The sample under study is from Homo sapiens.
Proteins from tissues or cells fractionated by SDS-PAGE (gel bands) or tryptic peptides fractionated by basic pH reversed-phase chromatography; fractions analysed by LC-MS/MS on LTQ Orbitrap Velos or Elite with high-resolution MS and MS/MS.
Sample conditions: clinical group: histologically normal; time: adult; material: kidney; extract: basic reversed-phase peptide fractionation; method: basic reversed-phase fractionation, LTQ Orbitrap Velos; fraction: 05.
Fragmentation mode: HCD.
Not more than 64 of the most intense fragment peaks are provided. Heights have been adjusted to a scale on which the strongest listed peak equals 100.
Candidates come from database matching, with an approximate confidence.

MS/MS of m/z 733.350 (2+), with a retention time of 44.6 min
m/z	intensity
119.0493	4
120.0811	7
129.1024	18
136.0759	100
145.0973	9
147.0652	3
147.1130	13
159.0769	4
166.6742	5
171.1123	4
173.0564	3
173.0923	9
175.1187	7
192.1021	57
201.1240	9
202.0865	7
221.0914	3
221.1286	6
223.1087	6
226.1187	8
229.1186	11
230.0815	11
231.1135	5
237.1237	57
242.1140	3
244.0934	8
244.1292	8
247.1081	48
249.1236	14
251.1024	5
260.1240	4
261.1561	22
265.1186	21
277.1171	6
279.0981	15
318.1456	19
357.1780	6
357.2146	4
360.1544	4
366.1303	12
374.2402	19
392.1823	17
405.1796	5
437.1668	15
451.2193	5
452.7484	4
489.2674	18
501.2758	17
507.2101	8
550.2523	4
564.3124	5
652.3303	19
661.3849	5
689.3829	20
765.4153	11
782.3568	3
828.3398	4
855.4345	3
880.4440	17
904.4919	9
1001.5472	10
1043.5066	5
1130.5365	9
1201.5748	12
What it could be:
1. YTASYDIYDLNK (99%)
Matched intensity: 68% | Bonds covered: 10 of 11 | Protein's organism: Homo sapiens | Neutral mass: 1464.685 Da
Fragment annotation:
- y1-H2O, 129.1024
- Imm-Y, 136.0759
- int TA-CO, 145.0973
- y1, 147.1130
- int AS, 159.0769
- int TA, 173.0923
- int DI-CO, 201.1240
- int SY-CO, 223.1087
- int DI, 229.1186
- a2, 237.1237
- int TAS-H2O, 242.1140
- y2-NH3, 244.1292
- b2-H2O, 247.1081
- int SY, 251.1024
- int TAS, 260.1240
- y2, 261.1561
- b2, 265.1186
- int YD, 279.0981
- b3-H2O, 318.1456
- y3-NH3, 357.2146
- int SYD, 366.1303
- y3, 374.2402
- int YDI, 392.1823
- b4-H2O, 405.1796
- int ASYD, 437.1668
- y4, 489.2674
- int DIYD, 507.2101
- y5, 652.3303
- y6, 765.4153
- y7, 880.4440
- y8, 1043.5066
- y9, 1130.5365
- y10, 1201.5748